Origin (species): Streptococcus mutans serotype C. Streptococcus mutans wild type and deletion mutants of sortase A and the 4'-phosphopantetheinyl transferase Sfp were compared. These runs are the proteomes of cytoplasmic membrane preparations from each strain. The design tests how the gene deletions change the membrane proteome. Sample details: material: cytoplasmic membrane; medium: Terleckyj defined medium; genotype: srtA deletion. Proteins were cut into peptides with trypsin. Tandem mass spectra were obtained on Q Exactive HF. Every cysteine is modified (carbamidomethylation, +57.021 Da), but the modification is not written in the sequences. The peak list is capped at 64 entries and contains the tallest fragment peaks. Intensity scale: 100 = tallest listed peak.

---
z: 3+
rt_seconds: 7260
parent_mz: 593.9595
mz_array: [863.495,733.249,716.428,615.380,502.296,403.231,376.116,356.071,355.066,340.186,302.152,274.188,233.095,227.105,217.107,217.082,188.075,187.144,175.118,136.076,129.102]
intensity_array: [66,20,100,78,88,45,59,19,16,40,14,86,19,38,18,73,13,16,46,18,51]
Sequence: MEDMPELAFTLVEVR (confident, 99%)
Theoretical neutral mass: 1778.8583 Da; Error: -0.9 ppm; Matched intensity: 70%; Bonds covered: 9 of 14; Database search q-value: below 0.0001; Taxon: Streptococcus mutans; Neutral mass: 1778.857 Da
Labelled peaks: 175.118 (y1); 233.095 (a2); 274.188 (y2); 340.186 (int. PEL); 376.116 (b3); 403.231 (y3); 502.296 (y4); 615.380 (y5); 716.428 (y6); 733.249 (b6); 863.495 (y7)